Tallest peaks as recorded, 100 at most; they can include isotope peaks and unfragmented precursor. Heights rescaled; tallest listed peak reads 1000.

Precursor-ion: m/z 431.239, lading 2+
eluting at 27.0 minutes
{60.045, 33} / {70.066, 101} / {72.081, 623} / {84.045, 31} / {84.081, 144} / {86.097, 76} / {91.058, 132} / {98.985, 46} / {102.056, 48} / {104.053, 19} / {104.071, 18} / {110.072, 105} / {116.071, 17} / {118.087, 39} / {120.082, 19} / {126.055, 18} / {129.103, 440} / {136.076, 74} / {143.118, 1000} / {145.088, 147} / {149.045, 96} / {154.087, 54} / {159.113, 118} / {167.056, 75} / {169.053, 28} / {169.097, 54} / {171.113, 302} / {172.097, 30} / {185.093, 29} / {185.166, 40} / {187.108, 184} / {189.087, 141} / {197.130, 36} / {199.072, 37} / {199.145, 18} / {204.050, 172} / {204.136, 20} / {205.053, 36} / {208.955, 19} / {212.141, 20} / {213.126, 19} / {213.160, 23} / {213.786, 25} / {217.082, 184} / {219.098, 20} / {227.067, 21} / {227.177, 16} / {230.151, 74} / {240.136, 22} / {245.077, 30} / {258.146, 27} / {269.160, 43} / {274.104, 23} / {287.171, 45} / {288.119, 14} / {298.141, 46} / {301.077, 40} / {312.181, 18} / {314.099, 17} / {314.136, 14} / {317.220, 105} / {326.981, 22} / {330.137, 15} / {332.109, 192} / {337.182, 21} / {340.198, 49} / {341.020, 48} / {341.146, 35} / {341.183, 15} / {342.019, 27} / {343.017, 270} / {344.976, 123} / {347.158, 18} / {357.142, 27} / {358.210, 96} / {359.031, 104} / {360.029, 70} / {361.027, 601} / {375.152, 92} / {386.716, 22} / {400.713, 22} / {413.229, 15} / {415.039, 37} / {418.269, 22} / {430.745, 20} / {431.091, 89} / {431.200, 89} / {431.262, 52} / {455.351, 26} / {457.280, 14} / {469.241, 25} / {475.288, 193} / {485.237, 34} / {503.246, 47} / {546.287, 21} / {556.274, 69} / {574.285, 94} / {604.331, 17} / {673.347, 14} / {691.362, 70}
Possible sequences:
* AVSEGTKAV, probability 0.99
Molecular formula: C36H64N10O14; Intensity explained: 38%; Backbone bonds with an ion: 7 of 8; Neutral mass: 860.463 Da; Residues whose order the peaks leave open: A1-V2
Labelled peaks:
mz,ion
60.045,immonium S
72.081,immonium V
84.045,immonium E-18
84.081,immonium K-17
102.056,immonium E
118.087,y1
143.118,a2
171.113,b2
230.151,a3
240.136,b3-18
258.146,b3
269.160,int. GTK-18
274.104,int. SEG
287.171,int. GTK
288.119,int. EGT
317.220,y3
337.182,b7^2
358.210,int. GTKA
375.152,int. SEGT
386.716,y8-18^2
418.269,y4
457.280,y5-18
475.288,y5
604.331,y6
673.347,b7
691.362,y7

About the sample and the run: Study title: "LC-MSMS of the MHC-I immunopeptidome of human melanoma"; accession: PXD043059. The sample was prepared from Homo sapiens. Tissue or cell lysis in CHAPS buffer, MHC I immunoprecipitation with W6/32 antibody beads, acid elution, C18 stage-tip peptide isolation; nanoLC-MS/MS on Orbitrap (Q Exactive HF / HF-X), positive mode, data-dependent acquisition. Recorded for this sample: extract: MHC class I immunoprecipitated peptides. Protease: none.